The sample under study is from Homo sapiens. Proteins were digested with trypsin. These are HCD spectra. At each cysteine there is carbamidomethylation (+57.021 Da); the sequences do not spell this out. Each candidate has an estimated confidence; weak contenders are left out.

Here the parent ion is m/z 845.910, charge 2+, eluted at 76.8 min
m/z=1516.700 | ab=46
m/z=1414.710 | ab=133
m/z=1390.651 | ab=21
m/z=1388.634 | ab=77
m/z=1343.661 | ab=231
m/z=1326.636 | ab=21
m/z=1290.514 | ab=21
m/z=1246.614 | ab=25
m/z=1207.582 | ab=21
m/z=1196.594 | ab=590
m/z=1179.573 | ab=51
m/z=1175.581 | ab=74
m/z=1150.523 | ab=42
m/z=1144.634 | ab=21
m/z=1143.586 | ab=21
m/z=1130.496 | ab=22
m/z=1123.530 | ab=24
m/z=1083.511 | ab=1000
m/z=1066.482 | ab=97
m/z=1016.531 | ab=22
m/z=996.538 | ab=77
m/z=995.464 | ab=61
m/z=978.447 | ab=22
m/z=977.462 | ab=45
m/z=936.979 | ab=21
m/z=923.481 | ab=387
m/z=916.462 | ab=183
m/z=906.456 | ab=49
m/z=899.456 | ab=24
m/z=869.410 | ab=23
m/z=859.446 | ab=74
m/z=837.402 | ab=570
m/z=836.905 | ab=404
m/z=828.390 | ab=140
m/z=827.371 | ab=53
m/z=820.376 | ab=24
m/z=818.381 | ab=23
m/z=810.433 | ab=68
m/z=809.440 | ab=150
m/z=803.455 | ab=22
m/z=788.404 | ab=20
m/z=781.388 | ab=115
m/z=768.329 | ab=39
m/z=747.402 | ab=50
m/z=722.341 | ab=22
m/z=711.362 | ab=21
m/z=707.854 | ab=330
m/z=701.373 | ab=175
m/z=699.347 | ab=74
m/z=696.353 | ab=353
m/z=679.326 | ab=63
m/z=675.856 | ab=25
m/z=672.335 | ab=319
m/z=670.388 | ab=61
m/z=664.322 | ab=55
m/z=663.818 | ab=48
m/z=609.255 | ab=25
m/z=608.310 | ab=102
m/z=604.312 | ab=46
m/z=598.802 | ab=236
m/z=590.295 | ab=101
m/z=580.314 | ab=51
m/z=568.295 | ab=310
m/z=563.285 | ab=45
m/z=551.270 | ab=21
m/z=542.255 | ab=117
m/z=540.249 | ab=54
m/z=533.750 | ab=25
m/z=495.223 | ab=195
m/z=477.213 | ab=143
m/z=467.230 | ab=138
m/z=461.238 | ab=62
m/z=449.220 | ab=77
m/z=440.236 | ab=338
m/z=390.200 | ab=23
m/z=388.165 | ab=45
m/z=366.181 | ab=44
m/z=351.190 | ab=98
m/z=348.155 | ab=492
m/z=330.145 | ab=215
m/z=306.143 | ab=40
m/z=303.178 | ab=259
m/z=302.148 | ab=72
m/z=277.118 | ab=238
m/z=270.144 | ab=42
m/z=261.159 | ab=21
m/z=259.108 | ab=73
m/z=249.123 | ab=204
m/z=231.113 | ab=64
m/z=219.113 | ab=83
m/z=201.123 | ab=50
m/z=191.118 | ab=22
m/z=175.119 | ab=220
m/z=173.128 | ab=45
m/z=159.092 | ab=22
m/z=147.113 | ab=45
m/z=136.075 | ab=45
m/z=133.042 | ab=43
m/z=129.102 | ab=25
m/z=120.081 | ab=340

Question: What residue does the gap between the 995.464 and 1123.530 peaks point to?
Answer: Difference 128.066, in line with glutamine (Q) (residue mass 128.059).

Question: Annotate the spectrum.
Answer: 1083.511 y8, 1196.594 y9, 837.402 prec-NH3(2+), 348.155 b3, 836.905 prec-H2O(2+), 923.481 y7, 696.353 y5, 120.081 Imm-F, 440.236 y3, 707.854 y11(2+), 672.335 y10(2+), 568.295 y4, 303.178 y2, 277.118 b2, 598.802 y9(2+), 1343.661 y10, 175.119 y1, 330.145 b3-H2O, 249.123 a2, 495.223 b4, 809.440 y6, 477.213 b4-H2O, 467.230 a4, 1414.710 y11, 542.255 y8(2+), 781.388 y12(2+), 608.310 b5, 590.295 b5-H2O, 1066.482 y8-NH3, 219.113 int FA, 1388.634 b11, 699.347 y11-NH3(2+), 259.108 b2-H2O, 679.326 y5-NH3, 995.464 b8, 664.322 y10-NH3(2+) 13C, 580.314 a5, 1179.573 y9-NH3, 906.456 y7-NH3, 663.818 y10-NH3(2+), 1516.700 b12, 388.165 int LCN, 977.462 b8-H2O, 366.181 int FAF, 133.042 Imm-C(cam), 533.750 y8-NH3(2+), 1123.530 b9, 191.118 int FA-CO, 978.447 b8-NH3, 1326.636 y10-NH3, 551.270 y4-NH3, 261.159 int FL

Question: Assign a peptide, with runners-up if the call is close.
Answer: EFAFLCNLQQHQR
How sure: 99%

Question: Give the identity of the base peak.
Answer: What appears at m/z 1083.511 is y8, namely the last 8 residues (CNLQQHQR), charge 1+.

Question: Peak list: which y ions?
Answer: y1, y2, y3, y4, y5, y6, y7, y8, y9, y10, y11 and y12.

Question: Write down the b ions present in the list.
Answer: b2, b3, b4, b5, b8, b9, b11 and b12.